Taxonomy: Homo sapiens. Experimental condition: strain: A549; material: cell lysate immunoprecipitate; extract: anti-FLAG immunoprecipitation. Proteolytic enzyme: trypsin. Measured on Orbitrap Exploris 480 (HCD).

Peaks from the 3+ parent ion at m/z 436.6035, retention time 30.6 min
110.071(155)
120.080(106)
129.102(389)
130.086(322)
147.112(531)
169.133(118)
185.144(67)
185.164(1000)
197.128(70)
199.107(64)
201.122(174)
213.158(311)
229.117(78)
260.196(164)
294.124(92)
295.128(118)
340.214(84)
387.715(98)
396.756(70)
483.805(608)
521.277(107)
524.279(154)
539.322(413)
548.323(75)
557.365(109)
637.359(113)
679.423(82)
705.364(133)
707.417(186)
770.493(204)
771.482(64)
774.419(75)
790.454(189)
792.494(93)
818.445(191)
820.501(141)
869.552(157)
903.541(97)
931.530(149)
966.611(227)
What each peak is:
147.112,y1 +K
260.196,y2 +L
557.365,y5 +PSI
869.552,y8 +VGR
966.611,y9 +P
483.805,y9++
548.323,y10++ +E
213.158,b2 +LV
129.102,y1-H2O
130.086,y1-NH3
539.322,y10-H2O++
185.164,a2
169.133,int. PV-CO
197.128,int. PV
201.122,int. SI
229.117,int. VE
Candidate: LVEPVGRPSILK (prob. 0.99)
Modified residues: none | Molecular formula: C60H106N16O16 | Monoisotopic mass: 1306.7973 Da | Precursor mass error: -6.6 ppm | Share of listed intensity explained: 63% | Backbone bonds with an ion: 6 of 11 | Protein: Protein PRRC2A (PRRC2A, P48634) | Measured neutral mass: 1306.789 Da | Order not shown by the fragments: L1-V2, V5-R7, P8-I10